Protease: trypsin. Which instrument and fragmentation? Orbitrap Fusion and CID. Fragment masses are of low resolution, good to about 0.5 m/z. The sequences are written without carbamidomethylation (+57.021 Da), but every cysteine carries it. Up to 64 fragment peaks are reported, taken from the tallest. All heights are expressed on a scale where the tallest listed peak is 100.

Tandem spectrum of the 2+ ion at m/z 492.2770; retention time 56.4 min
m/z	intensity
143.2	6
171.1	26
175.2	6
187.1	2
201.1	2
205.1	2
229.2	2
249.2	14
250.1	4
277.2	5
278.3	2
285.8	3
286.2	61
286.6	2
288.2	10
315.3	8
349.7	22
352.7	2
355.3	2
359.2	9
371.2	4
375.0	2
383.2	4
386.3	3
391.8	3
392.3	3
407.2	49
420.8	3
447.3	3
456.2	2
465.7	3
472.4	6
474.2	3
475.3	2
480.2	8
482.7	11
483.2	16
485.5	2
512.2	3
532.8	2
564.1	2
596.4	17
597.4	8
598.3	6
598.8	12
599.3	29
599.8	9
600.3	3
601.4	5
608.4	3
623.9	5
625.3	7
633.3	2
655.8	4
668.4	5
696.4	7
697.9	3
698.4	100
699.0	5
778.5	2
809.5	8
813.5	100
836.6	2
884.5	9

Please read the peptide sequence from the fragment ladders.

The precursor sits at m/z 492.2770 with charge 2+, so the neutral mass is 982.539 Da.

From a start of water plus a proton (19.018), the y ions read from the C-terminal end:
y1 175.2: +156.2 = R
y2 288.2: +113.0 = L/I
y3 359.2: +71.0 = A
y4 472.4: +113.2 = L/I
y5 601.4: +129.0 = E
y6 698.4: +97.0 = P
y7 813.5: +115.1 = D
y8 884.5: +71.0 = A
MH+ - last y ion: 99.0 = V

From a start of one proton (1.007), the b ions read from the N-terminal end:
b2 171.1: +170.1 = tentatively A + V, or G + L/I, order unknown
b3 286.2: +115.1 = D
b4 383.2: +97.0 = P
b5 512.2: +129.0 = E
b6 625.3: +113.1 = L/I
b7 696.4: +71.1 = A
b8 809.5: +113.1 = L/I
The whole peptide (MH+ - H2O) lies 156.0 above the last b ion, matching R

Match = VADPELAIR, mass (calc.) = 982.545 Da. The steps do not tell L from I, so the letters chosen there are not shown by the ladders.

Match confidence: very strong
Labelled peaks:
143.2: a2
171.1: b2
175.2: y1
286.2: b3
288.2: y2
349.7: y6 2+
359.2: y3
383.2: b4
407.2: y7 2+
472.4: y4
483.2: precursor-H2O 2+
512.2: b5
601.4: y5
625.3: b6
668.4: a7
696.4: b7
698.4: y6
809.5: b8
813.5: y7
884.5: y8